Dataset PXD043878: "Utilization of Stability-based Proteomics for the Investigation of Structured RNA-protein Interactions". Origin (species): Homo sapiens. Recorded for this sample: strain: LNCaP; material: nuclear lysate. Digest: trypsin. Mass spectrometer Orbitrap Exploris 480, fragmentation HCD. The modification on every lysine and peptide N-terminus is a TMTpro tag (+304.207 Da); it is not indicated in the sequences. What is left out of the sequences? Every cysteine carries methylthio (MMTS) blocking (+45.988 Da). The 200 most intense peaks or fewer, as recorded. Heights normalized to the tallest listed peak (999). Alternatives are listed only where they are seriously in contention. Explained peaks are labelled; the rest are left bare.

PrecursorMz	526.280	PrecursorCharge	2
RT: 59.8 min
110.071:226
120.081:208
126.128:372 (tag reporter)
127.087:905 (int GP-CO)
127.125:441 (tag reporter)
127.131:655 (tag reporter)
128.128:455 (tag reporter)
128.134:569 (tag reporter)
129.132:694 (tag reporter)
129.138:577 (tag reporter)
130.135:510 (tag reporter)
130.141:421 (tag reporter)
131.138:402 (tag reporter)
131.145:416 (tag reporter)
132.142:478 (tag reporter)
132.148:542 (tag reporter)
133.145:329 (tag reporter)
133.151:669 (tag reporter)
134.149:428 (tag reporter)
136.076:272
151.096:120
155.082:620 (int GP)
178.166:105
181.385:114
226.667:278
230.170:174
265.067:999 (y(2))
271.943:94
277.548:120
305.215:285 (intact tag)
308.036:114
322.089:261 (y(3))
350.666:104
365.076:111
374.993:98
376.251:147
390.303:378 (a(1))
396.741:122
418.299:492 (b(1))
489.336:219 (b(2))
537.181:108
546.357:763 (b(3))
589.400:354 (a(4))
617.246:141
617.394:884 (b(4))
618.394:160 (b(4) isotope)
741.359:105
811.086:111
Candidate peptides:
#1 IAGAIGPC (high, 99%)
Theoretical neutral mass: 1050.5527 Da | Cleavages seen: 6 of 7 | Protein's organism: Homo sapiens | Neutral mass: 1050.545 Da | Peptide ends: one end was not made by the enzyme | Residues whose order the peaks leave open: P7-C8